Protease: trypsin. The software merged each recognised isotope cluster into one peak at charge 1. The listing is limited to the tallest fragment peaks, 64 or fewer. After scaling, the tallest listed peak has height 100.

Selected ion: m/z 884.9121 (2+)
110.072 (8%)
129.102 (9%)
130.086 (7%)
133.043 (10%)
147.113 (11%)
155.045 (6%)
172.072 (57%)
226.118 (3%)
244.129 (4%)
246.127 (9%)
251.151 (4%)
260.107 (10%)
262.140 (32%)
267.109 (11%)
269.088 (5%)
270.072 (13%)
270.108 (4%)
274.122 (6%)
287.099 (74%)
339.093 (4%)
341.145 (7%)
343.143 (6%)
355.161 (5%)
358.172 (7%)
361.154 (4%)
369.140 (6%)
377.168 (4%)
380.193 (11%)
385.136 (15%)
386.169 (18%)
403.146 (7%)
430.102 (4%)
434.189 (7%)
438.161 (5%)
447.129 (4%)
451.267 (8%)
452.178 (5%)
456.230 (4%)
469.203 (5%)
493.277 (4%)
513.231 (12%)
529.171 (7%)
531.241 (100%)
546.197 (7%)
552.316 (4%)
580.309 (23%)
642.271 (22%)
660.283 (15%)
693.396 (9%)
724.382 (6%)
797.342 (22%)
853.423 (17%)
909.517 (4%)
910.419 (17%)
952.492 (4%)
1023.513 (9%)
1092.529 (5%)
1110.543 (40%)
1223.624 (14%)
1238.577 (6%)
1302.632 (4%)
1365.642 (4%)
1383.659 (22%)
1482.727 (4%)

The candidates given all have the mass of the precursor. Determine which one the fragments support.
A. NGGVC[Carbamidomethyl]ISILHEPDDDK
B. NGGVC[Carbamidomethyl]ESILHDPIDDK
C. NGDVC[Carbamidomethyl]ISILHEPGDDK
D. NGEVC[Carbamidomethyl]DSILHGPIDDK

Choice C, NGDVC[Carbamidomethyl]ISILHEPGDDK. In terms of matched b and y ions, the counts are 4 for A, 5 for B, 18 for C and 4 for D.

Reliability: 0.99
Annotated peaks: {"147.113": "y1", "262.140": "y2", "377.168": "y3", "434.189": "y4", "531.241": "y5", "660.283": "y6", "797.342": "y7", "910.419": "y8", "1023.513": "y9", "1110.543": "y10", "1223.624": "y11", "1383.659": "y12", "1482.727": "y13", "172.072": "b2", "287.099": "b3", "386.169": "b4", "546.197": "b5", "1238.577": "b11", "129.102": "y1-H2O", "130.086": "y1-NH3", "244.129": "y2-H2O", "513.231": "y5-H2O", "642.271": "y6-H2O", "1365.642": "y12-H2O", "155.045": "b2-NH3", "269.088": "b3-H2O", "270.072": "b3-NH3", "369.140": "b4-NH3", "529.171": "b5-NH3", "358.172": "a4", "246.127": "int. C[Carbamidomethyl]I-CO", "251.151": "int. LH", "260.107": "int. VC[Carbamidomethyl]", "267.109": "int. HE", "270.108": "int. PGD", "274.122": "int. C[Carbamidomethyl]I", "343.143": "int. C[Carbamidomethyl]IS-H2O", "361.154": "int. C[Carbamidomethyl]IS", "380.193": "int. LHE", "385.136": "int. PGDD", "451.267": "int. SILH", "493.277": "int. ILHE", "110.072": "imm(H)", "133.043": "imm(C(cam))"}